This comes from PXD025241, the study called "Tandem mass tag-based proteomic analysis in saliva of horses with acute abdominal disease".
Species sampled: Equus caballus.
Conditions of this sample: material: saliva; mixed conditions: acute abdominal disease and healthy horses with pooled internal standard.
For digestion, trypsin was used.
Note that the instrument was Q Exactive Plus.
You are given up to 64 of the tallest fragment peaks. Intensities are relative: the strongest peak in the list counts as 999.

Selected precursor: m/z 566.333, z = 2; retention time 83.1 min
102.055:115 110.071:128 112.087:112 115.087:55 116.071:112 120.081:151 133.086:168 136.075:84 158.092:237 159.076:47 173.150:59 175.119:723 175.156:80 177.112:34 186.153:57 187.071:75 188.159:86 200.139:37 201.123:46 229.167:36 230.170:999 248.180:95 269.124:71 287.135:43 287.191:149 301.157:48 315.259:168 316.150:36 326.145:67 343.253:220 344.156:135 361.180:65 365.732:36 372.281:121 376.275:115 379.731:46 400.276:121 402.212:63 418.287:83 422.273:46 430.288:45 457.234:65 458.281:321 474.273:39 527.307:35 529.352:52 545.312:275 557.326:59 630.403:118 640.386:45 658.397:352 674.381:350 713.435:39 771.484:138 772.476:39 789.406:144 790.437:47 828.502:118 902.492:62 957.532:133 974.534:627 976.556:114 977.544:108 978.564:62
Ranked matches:
- (tmt)-LDSILGER (prob. 0.50)
- (tmt)-LDSLLGER (prob. 0.50)
The sequence fits with Ile and with Leu.
Fragment annotation, taking the likeliest candidate: 102.055 is imm. E | 112.087 is imm. R-NH3 | 158.092 is y1-NH3 | 159.076 is internal GE-CO | 175.119 is y1 | 187.071 is internal GE | 201.123 is internal SI | 230.170 is cleaved tag | 287.135 is y2-NH3 | 315.259 is a1 | 316.150 is internal DSI | 343.253 is b1 | 344.156 is y3-NH3 | 361.180 is y3 | 430.288 is a2 | 457.234 is y4-NH3 | 458.281 is b2 | 474.273 is y4 | 527.307 is b3-H2O | 545.312 is b3 | 557.326 is prec-H2O^2+ | 630.403 is a4 | 640.386 is b4-H2O | 658.397 is b4 | 674.381 is y6 | 771.484 is b5 | 789.406 is y7 | 828.502 is b6 | 957.532 is b7